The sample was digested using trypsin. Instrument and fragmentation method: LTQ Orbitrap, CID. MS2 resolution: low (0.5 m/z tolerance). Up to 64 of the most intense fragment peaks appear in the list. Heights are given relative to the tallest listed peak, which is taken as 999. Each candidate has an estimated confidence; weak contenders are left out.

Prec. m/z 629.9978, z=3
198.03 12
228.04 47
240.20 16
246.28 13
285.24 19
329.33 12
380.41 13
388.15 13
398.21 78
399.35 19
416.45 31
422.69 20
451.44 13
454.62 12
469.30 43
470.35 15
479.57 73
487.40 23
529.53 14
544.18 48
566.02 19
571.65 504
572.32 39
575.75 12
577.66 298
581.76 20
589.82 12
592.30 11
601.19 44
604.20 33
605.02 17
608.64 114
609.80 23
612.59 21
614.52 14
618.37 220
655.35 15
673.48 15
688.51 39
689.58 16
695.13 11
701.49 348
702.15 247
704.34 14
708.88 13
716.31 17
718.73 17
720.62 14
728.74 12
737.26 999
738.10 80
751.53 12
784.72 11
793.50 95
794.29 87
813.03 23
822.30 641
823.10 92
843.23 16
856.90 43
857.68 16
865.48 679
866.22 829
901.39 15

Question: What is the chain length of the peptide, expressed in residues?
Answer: The peptide has 17 residues.

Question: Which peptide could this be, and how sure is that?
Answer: SASGLAWEELRAYIHGK (confident)

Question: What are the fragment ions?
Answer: 398.21 -> b(5)-H2O; 399.35 -> b(5)-H2O isotope; 416.45 -> b(5); 469.30 -> b(6)-H2O; 470.35 -> b(6)-H2O isotope; 479.57 -> y(8)++; 487.40 -> b(6); 544.18 -> y(9)++; 577.66 -> y(15)+++; 608.64 -> y(10)++; 688.51 -> y(6); 689.58 -> y(6) isotope; 701.49 -> y(11)++; 737.26 -> y(12)++; 793.50 -> y(13)++; 813.03 -> y(14)-H2O++; 822.30 -> y(14)++; 865.48 -> y(15)++

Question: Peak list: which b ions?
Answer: b5 and b6.

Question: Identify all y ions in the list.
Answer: y6, y8, y9, y10, y11, y12, y13, y14 and y15.

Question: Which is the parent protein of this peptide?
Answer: Cytochrome P450 (GGE66_006429, A0A7X0DW49, Rhizobium leguminosarum), residues 180 to 196.

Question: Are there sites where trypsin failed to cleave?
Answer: Cleavage was missed after R11, for a total of 1.